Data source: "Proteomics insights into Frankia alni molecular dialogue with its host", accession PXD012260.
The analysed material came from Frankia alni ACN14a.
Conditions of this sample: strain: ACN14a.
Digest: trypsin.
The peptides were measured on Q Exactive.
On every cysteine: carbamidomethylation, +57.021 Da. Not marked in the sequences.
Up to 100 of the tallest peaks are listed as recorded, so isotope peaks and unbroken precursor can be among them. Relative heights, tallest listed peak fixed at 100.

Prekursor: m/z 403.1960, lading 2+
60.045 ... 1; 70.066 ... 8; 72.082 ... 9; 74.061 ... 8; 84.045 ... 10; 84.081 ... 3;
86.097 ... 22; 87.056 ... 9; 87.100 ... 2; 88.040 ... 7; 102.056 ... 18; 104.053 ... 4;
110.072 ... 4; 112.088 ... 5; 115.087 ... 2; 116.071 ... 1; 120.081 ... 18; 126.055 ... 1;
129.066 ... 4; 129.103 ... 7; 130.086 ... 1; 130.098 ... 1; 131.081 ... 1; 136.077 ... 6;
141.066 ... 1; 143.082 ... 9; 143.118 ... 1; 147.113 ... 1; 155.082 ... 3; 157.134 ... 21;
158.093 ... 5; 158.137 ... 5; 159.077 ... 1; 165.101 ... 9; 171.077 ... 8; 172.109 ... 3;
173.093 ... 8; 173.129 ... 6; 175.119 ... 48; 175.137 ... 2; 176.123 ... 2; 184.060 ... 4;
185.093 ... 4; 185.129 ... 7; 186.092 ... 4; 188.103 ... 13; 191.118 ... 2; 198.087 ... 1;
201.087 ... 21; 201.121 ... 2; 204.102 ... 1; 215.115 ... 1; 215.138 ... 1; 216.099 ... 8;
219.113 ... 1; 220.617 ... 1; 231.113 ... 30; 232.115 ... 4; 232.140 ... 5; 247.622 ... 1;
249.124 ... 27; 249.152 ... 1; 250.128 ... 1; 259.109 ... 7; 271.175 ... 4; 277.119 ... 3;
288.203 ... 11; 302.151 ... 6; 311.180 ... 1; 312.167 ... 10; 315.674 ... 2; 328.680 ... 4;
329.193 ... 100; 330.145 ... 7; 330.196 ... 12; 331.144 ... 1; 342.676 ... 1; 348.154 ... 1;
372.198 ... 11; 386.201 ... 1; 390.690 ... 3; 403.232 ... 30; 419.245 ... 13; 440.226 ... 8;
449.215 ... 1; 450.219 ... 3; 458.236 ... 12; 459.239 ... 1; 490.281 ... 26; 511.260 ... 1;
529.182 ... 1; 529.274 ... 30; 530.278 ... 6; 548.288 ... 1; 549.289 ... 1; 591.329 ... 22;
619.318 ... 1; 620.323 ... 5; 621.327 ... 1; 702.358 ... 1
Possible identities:
1) EFAEPGR, probability 0.99
Modifications: none; Mass error: +1.0 ppm; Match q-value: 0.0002; From protein: CysQ protein homolog (FRAAL2107, Q0RNY0); Location: 112-118; Taxon: Frankia alni; Neutral mass: 804.377 Da
Identified fragments: y3 at 329.193, y1 at 175.119, y5 at 529.274, a2 at 249.124, AE internal at 201.087, a1 at 102.056, imm(F) at 120.081, y4 at 458.236, y3 M+1 at 330.196, y3-NH3 at 312.167, imm(E-H2O) at 84.045, imm(P) at 70.066, AE-CO internal at 173.093, y4-H2O at 440.226, b3-H2O at 330.145, b2-H2O at 259.109, y5 M+1 at 530.278, imm(R-NH3) at 112.088, y1-NH3 at 158.093, y2 at 232.140, PG internal at 155.082, b2 at 277.119, y1 M+1 at 176.123, FA-CO internal at 191.118, y4 M+1 at 459.239, FA internal at 219.113, y2-NH3 at 215.115, y3-H2O at 311.180, a2 M+1 at 250.128, y4-H2O 2+ at 220.617, b3 at 348.154, y5-H2O at 511.260